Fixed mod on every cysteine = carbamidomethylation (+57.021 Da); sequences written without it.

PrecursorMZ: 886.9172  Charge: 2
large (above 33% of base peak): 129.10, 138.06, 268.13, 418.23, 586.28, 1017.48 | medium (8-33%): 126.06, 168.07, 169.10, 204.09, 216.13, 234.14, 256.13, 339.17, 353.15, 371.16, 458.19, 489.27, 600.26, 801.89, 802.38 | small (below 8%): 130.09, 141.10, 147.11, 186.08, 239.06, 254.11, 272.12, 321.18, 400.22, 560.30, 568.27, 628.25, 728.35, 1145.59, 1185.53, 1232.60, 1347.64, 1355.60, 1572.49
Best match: [Acetyl]-GAPASDSKPGSSEAAPSSK [99%]
Error: -1.5 ppm
Explained intensity: 77%
Source protein: Brain acid soluble protein 1 (BASP1, P80723)
Residues: 166-184
Taxon: Homo sapiens
Neutral mass: 1771.820 Da
Order taken from the database: G1-A2, D6-S7, P9-E13
Fragment ions: 129.10 y1-18, 130.09 y1-17, 141.10 internal AP-28, 147.11 y1, 169.10 internal AP, 216.13 y2-18, 234.14 y2, 254.11 internal EAA-18, 256.13 internal PAS, 268.13 b3, 272.12 internal EAA, 321.18 y3, 339.17 b4, 371.16 internal PASD, 400.22 y4-18, 418.23 y4, 458.19 internal PASDS, 489.27 y5, 560.30 y6, 586.28 internal PASDSK, 600.26 a7, 628.25 b7, 801.89 y17^2, 1017.48 y11, 1145.59 y12, 1347.64 y14, 1355.60 b15

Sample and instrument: Organism(s): Homo sapiens. Conditions of this sample: run type: fraction series; material: post-mortem brain tissue; clinical group: dementia; fraction: ERLIC fraction 12. Fragmentation by HCD.